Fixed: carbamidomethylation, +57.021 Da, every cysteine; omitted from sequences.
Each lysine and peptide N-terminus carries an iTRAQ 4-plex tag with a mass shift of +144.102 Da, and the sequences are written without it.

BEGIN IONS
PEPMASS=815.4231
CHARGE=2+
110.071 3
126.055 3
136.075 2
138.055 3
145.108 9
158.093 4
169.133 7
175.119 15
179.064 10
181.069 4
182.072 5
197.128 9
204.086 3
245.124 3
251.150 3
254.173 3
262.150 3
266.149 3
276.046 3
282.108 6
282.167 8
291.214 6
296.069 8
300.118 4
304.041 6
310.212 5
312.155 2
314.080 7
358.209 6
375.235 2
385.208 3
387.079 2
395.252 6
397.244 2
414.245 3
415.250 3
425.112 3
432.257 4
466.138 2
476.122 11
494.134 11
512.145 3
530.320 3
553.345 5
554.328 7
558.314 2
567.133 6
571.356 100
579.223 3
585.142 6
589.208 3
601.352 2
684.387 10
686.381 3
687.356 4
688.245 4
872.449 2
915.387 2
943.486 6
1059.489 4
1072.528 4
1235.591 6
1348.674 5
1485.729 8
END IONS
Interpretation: HLYEAGEDPVLSR (confident, 99%)
Modified residues: only the fixed ones; Mass error: +2.2 ppm; Explained intensity: 60%; Source protein: Epididymis-specific alpha-mannosidase (Man2b2, O54782); Residues: 929-941; Organism: Mus musculus; Observed mass: 1628.832 Da; Residues the ladder does not order: G6-E7, P9-V10
Interpreted peaks: imm(H) at 110.071, imm(Y) at 136.075, cleaved tag at 145.108, y(1)-NH3+ at 158.093, int(PV-CO) at 169.133, y(1)+ at 175.119, int(PV) at 197.128, y(2)-NH3+ at 245.124, a(1)+ at 254.173, y(2)+ at 262.150, b(1)+ at 282.167, int(PVL) at 310.212, int(DPV) at 312.155, y(3)-NH3+ at 358.209, y(3)+ at 375.235, b(2)+ at 395.252, int(PVLS) at 397.244, a(3)+ at 530.320, y(5)-H2O+ at 553.345, y(5)-NH3+ at 554.328, b(3)+ at 558.314, y(5)+ at 571.356, y(6)+ at 686.381, b(4)+ at 687.356, y(8)+ at 872.449, y(9)+ at 943.486, b(8)+ at 1059.489, y(10)+ at 1072.528, y(11)+ at 1235.591, y(12)+ at 1348.674

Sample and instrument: Sample organism: Mus musculus. Experimental condition: material: sperm; itraq mix: Cmtm4 knockout and wild type. Proteolysis was carried out with trypsin. Instrument used: Q Exactive.